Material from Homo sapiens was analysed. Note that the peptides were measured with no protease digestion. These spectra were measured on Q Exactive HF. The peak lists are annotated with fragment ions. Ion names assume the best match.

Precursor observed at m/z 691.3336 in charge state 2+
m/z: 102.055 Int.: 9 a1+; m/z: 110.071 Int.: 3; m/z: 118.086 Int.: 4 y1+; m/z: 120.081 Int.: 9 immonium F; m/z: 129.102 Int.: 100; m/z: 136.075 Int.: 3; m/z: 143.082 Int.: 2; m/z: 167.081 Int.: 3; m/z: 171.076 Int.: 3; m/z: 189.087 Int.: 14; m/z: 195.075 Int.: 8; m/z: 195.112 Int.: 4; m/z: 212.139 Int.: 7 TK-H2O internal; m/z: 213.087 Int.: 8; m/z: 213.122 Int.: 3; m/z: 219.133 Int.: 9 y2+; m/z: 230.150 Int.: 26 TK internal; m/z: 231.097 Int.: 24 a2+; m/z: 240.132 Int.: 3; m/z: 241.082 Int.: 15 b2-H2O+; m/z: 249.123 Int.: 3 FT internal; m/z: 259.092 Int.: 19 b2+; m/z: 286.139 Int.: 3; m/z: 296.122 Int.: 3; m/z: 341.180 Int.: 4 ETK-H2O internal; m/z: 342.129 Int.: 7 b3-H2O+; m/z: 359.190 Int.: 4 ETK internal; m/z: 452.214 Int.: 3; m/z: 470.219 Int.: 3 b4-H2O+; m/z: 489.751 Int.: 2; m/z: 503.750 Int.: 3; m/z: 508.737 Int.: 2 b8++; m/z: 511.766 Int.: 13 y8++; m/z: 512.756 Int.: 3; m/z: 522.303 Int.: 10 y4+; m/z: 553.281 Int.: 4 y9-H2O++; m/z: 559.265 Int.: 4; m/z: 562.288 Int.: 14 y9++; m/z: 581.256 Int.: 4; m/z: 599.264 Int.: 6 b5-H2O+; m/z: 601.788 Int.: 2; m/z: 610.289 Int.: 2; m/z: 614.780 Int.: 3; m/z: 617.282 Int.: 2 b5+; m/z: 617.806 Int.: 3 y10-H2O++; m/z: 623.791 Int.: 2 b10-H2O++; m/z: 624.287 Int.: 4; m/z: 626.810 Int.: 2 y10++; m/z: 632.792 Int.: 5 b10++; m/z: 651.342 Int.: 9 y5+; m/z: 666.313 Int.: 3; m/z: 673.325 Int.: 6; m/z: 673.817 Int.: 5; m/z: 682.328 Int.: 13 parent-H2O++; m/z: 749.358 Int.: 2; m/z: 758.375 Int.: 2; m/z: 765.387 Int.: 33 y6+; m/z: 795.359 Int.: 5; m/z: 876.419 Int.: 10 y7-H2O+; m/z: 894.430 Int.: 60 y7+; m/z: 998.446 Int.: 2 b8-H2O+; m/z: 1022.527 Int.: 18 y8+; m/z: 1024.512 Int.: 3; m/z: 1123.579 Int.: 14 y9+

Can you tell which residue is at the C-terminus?
Valine, written V.

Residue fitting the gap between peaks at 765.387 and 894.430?
Gap of 129.043 observed, consistent with residue mass 129.043 for glutamate (E).

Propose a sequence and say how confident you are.
EETKENERFTV
Assignment confidence: 99%